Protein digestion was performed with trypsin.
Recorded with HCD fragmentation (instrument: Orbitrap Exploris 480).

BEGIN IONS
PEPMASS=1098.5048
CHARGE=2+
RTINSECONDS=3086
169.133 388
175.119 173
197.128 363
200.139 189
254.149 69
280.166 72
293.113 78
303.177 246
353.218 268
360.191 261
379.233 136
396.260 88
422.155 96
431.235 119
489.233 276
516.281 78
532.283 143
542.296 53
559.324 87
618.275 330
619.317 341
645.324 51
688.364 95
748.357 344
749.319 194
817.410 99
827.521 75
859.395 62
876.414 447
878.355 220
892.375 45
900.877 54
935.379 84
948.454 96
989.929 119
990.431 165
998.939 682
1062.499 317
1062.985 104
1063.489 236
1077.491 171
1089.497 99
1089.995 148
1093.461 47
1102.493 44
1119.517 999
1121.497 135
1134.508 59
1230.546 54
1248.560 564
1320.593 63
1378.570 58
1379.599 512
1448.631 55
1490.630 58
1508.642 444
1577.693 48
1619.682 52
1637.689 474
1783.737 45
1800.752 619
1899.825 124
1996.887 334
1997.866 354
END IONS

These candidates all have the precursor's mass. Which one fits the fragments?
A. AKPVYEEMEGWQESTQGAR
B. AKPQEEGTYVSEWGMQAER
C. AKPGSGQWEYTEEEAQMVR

The peptide is AKPVYEEMEGWQESTQGAR (A).

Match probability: 99%
Ions assigned: 175.119 [y1], 303.177 [y3], 431.235 [y4], 532.283 [y5], 619.317 [y6], 748.357 [y7], 876.414 [y8], 1062.499 [y9], 1119.517 [y10], 1248.560 [y11], 1379.599 [y12], 1508.642 [y13], 1637.689 [y14], 1800.752 [y15], 900.877 [y15++], 1899.825 [y16], 1996.887 [y17], 998.939 [y17++], 1062.985 [y18++], 200.139 [b2], 396.260 [b4], 559.324 [b5], 688.364 [b6], 817.410 [b7], 948.454 [b8], 1077.491 [b9], 1134.508 [b10], 1320.593 [b11], 1577.693 [b13], 859.395 [y8-NH3], 1102.493 [y10-NH3], 1230.546 [y11-H2O], 1490.630 [y13-H2O], 1619.682 [y14-H2O], 1783.737 [y15-NH3], 989.929 [y17-H2O++], 990.431 [y17-NH3++], 280.166 [b3-NH3], 379.233 [b4-NH3], 542.296 [b5-NH3], 1089.497 [precursor-H2O++], 1089.995 [precursor-NH3++], 169.133 [int PV-CO], 197.128 [int PV], 293.113 [int YE], 360.191 [int PVY], 422.155 [int YEE], 489.233 [int PVYE], 618.275 [int PVYEE], 749.319 [int PVYEEM], 1063.489 [y18++ 13C]